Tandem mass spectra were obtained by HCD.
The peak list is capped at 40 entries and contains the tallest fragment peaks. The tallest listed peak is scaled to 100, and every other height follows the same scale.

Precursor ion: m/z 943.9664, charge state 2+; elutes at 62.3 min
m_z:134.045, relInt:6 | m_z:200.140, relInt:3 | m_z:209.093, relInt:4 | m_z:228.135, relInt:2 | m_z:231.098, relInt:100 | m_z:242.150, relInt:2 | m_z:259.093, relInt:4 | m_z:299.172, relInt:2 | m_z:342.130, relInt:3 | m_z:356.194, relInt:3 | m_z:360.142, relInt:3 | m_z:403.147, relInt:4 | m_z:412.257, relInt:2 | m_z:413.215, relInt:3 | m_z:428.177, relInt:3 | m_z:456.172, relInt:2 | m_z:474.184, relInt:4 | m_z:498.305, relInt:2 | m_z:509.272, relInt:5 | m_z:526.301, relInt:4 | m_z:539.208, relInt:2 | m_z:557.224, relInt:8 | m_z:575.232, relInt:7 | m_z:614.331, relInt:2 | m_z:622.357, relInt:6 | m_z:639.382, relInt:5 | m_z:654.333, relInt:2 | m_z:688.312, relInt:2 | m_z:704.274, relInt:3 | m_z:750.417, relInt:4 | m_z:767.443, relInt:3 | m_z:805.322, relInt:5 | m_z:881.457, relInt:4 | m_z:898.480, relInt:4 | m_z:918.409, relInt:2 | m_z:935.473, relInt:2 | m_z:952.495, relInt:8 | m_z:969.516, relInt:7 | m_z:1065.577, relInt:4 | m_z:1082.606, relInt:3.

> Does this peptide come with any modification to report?
No, there is none to report.

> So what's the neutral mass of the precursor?
1885.918 Da, the result of (m/z minus 1.00728) times 2.

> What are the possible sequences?
NLQGLLQMAITAGSEEPD
Conf.: 99%

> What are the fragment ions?
134.045 [y(1)], 231.098 [y(2)], 360.142 [y(3)], 704.274 [y(7)], 805.322 [y(8)], 918.409 [y(9)], 228.135 [b(2)], 356.194 [b(3)], 413.215 [b(4)], 526.301 [b(5)], 639.382 [b(6)], 767.443 [b(7)], 898.480 [b(8)], 969.516 [b(9)], 1082.606 [b(10)], 342.130 [y(3)-H2O], 509.272 [b(5)-NH3], 622.357 [b(6)-NH3], 750.417 [b(7)-NH3], 881.457 [b(8)-NH3], 952.495 [b(9)-NH3], 1065.577 [b(10)-NH3], 200.140 [a(2)], 498.305 [a(5)], 242.150 [internal-LQ], 259.093 [internal-EE], 299.172 [internal-LQG], 403.147 [internal-GSEE], 412.257 [internal-LQGL]

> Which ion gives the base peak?
m/z 231.098 represents y(2), namely the last 2 residues (PD), charge 1+.

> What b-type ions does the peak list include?
b2, b3, b4, b5, b6, b7, b8, b9 and b10.